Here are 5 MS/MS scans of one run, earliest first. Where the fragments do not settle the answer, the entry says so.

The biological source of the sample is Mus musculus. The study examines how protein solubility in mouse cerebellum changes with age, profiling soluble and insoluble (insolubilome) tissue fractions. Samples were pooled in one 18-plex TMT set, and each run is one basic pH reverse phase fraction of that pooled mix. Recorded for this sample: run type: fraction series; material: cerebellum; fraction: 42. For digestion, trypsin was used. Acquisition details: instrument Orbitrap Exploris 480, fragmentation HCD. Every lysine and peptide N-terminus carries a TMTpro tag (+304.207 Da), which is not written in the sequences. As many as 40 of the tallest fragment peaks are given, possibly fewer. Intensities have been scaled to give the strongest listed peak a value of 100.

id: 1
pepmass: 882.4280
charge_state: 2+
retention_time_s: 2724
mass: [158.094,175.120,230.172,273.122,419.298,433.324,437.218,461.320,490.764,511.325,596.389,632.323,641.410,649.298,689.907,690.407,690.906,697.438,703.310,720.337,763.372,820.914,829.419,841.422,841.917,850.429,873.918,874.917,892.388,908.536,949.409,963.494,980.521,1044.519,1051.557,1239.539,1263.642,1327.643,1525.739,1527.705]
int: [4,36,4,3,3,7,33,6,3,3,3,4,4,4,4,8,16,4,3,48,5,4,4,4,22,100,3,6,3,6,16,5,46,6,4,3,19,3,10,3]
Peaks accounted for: 175.120 = y1 +R | 437.218 = y3 +FD | 649.298 = y5 +PD | 720.337 = y6 +A | 892.388 = y8 +GD | 461.320 = b1 +R | 1044.519 = b6 | 1327.643 = b9 +APD | 158.094 = y1-NH3 | 273.122 = y2-NH3 | 703.310 = y6-NH3 | 1239.539 = y11-CH4SO | 980.521 = b6-CH4SO | 1051.557 = b7-CH4SO | 1263.642 = b9-CH4SO | 1525.739 = b11-CH4SO | 433.324 = a1 | 596.389 = a2 | 697.438 = a3 | 850.429 = parent-CH4SO++ | 873.918 = parent-NH3++
Matches:
#1 RYTM[Oxidation]GDAPDFDR (confident, 99%)
Residues whose order the peaks leave open: Y2-M4, G5-D6, P8-D9, F10-D11

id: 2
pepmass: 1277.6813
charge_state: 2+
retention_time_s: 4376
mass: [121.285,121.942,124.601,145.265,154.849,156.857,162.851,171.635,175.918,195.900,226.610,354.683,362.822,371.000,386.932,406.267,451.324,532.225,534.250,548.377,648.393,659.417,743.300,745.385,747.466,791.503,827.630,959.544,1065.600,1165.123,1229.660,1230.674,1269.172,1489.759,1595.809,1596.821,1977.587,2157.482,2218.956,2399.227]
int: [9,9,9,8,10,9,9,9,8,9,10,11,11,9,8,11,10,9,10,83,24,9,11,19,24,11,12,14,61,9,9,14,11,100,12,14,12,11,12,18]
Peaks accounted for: 451.324 = y1 +K | 548.377 = y2 +P | 1065.600 = y6 | 1595.809 = y11 | 406.267 = b1 +T | 648.393 = b3 +EI | 747.466 = b4 +V | 959.544 = b6 +PD | 1230.674 = b8 +RD | 1489.759 = b11 +GSD | 745.385 = b11++ | 659.417 = y3-H2O | 1269.172 = parent-NH3++ | 1596.821 = y11 13C
Matches:
#1 TEIVPDRDGSDPYQEPK (confident, 99%)
Residues whose order the peaks leave open: E2-I3, P5-D6, R7-D8, G9-D11, P12-E15

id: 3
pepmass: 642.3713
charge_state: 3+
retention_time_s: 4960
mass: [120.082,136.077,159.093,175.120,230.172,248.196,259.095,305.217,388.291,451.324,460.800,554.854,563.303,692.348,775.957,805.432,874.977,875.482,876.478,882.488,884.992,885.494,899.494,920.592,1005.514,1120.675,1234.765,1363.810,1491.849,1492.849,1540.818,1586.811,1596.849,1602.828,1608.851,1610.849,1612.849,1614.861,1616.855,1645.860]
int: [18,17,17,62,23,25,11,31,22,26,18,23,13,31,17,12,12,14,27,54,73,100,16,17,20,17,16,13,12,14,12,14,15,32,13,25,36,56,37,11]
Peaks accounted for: 175.120 = y1 +R | 920.592 = y5 | 460.800 = y5++ | 1120.675 = y7 +AE | 1491.849 = y10 +EEI | 563.303 = b2 +EE | 692.348 = b3 +E | 805.432 = b4 +I | 876.478 = b5 +A | 1005.514 = b6 +E | 775.957 = b8++ +LK | 305.217 = cleaved tag | 1492.849 = y10 13C
Matches:
#1 EEEIAELKAER (confident, 99%)
Residues whose order the peaks leave open: L7-K8, A9-E10

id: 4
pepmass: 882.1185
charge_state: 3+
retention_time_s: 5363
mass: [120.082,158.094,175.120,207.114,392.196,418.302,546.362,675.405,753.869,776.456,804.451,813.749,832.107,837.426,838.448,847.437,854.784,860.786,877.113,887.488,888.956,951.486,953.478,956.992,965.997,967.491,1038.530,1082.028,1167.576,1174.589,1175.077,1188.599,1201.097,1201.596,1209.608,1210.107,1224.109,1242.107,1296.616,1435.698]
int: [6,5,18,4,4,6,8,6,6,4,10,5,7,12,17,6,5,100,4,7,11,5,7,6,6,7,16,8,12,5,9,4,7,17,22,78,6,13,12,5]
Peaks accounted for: 175.120 = y1 +R | 838.448 = y7 | 967.491 = y8 +E | 1038.530 = y9 +A | 1167.576 = y10 +E | 1296.616 = y11 +E | 847.437 = y14++ +LQR | 418.302 = b1 +L | 546.362 = b2 +Q | 675.405 = b3 +E | 804.451 = b4 +E | 951.486 = b5 +M[Oxidation] | 158.094 = y1-NH3 | 392.196 = y3-NH3 | 1435.698 = y12-NH3 | 887.488 = b5-CH4SO | 776.456 = a4 | 860.786 = parent-CH4SO+++ | 120.082 = imm. F
Matches:
#1 LQEEM[Oxidation]LQREEAESTLQSFR (confident, 99%)
Residues whose order the peaks leave open: L6-R8, S13-F18

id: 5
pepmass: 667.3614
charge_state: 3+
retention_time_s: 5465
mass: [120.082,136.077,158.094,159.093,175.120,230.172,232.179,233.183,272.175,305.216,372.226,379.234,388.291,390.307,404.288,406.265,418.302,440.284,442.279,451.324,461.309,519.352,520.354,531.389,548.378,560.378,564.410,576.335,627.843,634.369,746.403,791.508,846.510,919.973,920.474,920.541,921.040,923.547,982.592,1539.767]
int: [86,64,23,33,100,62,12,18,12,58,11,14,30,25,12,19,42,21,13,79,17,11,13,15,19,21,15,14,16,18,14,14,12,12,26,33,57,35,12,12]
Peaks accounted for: 175.120 = y1 +R | 746.403 = y6 | 1539.767 = y13 | 627.843 = b8++ | 158.094 = y1-NH3 | 136.077 = imm. Y | 159.093 = imm. W | 305.216 = cleaved tag
Matches:
#1 RPMSAYMLWLNASR (tentative, 60%)